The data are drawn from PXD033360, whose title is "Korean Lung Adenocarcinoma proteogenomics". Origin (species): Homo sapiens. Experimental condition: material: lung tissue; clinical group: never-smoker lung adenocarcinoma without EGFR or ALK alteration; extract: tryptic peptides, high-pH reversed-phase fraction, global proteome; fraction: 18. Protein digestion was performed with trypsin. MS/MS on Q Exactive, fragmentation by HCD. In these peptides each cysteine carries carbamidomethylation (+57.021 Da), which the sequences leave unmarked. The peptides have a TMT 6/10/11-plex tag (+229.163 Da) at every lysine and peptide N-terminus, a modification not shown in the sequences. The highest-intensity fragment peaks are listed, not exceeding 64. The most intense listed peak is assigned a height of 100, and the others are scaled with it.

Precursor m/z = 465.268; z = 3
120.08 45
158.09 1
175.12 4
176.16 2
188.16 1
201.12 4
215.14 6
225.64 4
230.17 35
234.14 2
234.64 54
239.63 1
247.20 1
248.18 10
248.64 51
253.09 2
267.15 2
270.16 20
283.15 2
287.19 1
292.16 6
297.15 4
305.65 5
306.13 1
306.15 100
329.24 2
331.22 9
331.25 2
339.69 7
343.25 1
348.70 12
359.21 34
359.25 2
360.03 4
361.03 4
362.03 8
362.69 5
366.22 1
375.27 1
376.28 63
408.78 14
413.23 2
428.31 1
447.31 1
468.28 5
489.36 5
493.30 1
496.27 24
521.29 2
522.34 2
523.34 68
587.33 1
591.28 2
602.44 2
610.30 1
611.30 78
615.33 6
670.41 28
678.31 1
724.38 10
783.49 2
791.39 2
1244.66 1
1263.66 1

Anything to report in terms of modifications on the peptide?
None to report.

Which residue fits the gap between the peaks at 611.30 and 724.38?
The separation is 113.08, consistent with leucine or isoleucine (L/I) at residue mass 113.08.

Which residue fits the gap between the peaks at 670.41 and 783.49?
Gap of 113.08 observed, consistent with residue mass 113.08 for leucine or isoleucine (L/I).

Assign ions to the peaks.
[(376.28, "y1 +K"), (523.34, "y2 +F"), (670.41, "y3 +F"), (783.49, "y4 +L"), (359.21, "b1 +E"), (496.27, "b2 +H"), (248.64, "b2++"), (611.30, "b3 +D"), (306.15, "b3++"), (724.38, "b4 +L"), (362.69, "b4++"), (359.25, "y1-NH3"), (239.63, "b2-H2O++"), (297.15, "b3-H2O++"), (331.22, "a1"), (468.28, "a2"), (253.09, "int(HD)"), (120.08, "F immonium"), (230.17, "tag ion")]

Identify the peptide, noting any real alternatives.
EHDLFFK (99%)